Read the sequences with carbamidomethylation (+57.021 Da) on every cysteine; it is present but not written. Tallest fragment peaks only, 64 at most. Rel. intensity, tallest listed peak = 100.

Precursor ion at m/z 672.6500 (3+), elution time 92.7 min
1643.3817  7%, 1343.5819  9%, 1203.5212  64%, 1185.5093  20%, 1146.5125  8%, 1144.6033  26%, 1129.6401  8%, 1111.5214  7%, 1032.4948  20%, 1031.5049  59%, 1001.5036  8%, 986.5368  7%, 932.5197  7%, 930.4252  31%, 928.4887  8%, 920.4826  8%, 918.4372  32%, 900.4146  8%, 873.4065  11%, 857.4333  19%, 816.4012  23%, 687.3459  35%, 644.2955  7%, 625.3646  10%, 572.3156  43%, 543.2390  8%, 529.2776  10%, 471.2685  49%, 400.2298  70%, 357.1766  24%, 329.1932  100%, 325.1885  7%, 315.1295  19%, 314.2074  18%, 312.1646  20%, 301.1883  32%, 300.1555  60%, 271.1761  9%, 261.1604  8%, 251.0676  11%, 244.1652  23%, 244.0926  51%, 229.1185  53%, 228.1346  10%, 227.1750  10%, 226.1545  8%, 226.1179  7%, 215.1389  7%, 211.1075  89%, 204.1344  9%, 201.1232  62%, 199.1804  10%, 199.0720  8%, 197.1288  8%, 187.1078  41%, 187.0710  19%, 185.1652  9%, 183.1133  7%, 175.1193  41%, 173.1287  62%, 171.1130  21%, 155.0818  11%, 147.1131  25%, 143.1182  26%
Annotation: y1+ 175.12 | int. APG 226.12 | int. VAG 228.13 | int. GGE 244.09 | int. GEI 300.16 | y3-NH3+ 312.16 | int. AGGE 315.13 | y3+ 329.19 | int. GGEI 357.18 | y4+ 400.23 | y5+ 471.27 | y6+ 572.32 | y7+ 687.35 | y9+ 873.41 | y10+ 930.43 | y12+ 1146.51 | y13-H2O+ 1185.51 | y13+ 1203.52
ID: [+43.0058]-SVAGGEIRGDTGGEDTAAPGR
Confidence: very high
Chemical formula: C79H130N28O34 | Error: -1.1 ppm | Share of listed intensity explained: 43% | Order not shown by the fragments: S1-R8, D10-T11, G13-E14, P19-G20

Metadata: The sample comes from Homo sapiens. Sample conditions: material: colon mucosa biopsy (sigmoid); clinical group: healthy control; method: nanoLC C18, Q Exactive Plus, positive DDA, label-free. Protein cleavage by trypsin. Fragmentation was done with HCD.